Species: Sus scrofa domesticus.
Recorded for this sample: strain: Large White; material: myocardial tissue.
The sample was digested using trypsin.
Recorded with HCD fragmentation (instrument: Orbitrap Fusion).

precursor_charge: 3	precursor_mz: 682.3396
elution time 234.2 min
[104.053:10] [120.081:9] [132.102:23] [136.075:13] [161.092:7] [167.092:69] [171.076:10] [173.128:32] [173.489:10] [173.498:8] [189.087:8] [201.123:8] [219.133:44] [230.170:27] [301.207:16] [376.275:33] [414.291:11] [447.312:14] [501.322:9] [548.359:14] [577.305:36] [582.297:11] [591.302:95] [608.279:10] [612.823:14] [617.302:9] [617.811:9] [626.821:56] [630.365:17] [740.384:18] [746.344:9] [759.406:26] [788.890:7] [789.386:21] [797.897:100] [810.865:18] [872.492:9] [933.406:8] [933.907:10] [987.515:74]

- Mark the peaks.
  132.102: y_1 +I
219.133: y_2 +S
301.207: b_1 +[TMT6plex]-A
414.291: b_2 +I
501.322: b_3 +S
630.365: b_4 +E
759.406: b_5 +E
872.492: b_6 +L
987.515: b_7 +D
591.302: b_8++ +H[Carbamidomethyl]
626.821: b_9++ +A
740.384: b_11++ +LN
797.897: b_12++ +D
201.123: y_2-H2O
582.297: b_8-H2O++
617.811: b_9-H2O++
788.890: b_12-H2O++
789.386: b_12-NH3++
161.092: int(TS-CO)
171.076: int(TS-H2O)
189.087: int(TS)
104.053: imm. M
230.170: intact tag

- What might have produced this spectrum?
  {"[TMT6plex]-AISEELDH[Carbamidomethyl]ALNDMTSI": "strong, 90%"}

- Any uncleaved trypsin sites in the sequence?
  It has none.

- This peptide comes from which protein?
  Tropomyosin alpha-3 chain (TPM3, A1XQV4), residues 269 to 284; it is shared, with other genes numbering 3.

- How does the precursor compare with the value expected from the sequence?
  Calculated m/z 682.3401 implies an error of -0.8 ppm.

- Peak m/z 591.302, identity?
  The m/z 591.302 peak is b_8++, meaning the first 8 residues (AISEELDH), charge 2+.